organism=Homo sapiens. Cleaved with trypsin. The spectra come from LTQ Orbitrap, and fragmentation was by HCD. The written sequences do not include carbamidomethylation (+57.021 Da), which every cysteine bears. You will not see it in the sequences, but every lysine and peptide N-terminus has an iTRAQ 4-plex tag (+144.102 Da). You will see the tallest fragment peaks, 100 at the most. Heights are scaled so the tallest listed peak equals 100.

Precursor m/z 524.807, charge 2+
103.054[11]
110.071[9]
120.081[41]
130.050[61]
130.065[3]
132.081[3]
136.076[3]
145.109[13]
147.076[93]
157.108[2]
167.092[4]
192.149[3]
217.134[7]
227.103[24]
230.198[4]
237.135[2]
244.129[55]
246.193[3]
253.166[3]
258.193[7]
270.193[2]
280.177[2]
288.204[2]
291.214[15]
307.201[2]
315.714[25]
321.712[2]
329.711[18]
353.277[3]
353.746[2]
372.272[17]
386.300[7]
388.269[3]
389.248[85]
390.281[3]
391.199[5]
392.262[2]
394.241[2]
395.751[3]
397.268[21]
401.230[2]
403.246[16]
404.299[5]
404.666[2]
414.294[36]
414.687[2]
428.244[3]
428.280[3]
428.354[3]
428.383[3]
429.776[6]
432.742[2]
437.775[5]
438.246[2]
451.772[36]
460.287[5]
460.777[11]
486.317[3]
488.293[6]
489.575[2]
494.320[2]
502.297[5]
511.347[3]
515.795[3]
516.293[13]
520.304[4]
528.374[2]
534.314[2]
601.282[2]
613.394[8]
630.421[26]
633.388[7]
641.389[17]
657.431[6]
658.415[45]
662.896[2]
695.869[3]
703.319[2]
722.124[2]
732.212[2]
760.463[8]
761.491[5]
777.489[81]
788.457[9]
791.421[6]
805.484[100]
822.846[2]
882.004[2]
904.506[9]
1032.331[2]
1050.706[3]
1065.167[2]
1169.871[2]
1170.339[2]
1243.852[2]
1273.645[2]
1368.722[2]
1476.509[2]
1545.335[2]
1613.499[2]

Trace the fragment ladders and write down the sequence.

Precursor neutral mass is 1047.599 Da (m/z 524.807, charge state 2+).

y ladder (C-terminus first), start = water + proton (19.018):
y1 147.076: +128.058 = Q
y2 244.129: +97.053 = P
y3 391.199: +147.070 = F
y ion 791.421: +400.222 = a stretch that the mass alone does not identify
Spacing between the final y ion and MH+: 257.19 = L/I with the terminal +144.10

Here is the b series, read from the N-terminus and starting from a proton (1.007):
b1 258.193: +257.186 = L/I with the terminal +144.10
b2 414.294: +156.101 = R
b3 511.347: +97.053 = P
b4 658.415: +147.068 = F
b5 805.484: +147.069 = F
MH+ - H2O - last b ion: 225.11 = a mass that would fit P + Q

With a calculated mass of 1047.599 Da, IRPFFPQ is the matched peptide. Note that the steps do not separate L from I.

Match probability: 98%
Identified fragments: 120.081 imm. F | 130.050 y1-NH3+ | 145.109 intact tag | 147.076 y1+ | 227.103 y2-NH3+ | 230.198 a1+ | 244.129 y2+ | 258.193 b1+ | 329.711 b4++ | 386.300 a2+ | 391.199 y3+ | 394.241 b5-H2O++ | 397.268 b2-NH3+ | 401.230 int. RPF | 403.246 b5++ | 414.294 b2+ | 451.772 b6++ | 494.320 b3-NH3+ | 511.347 b3+ | 516.293 precursor-NH3++ | 630.421 a4+ | 641.389 b4-NH3+ | 658.415 b4+ | 777.489 a5+ | 788.457 b5-NH3+ | 791.421 y6+ | 805.484 b5+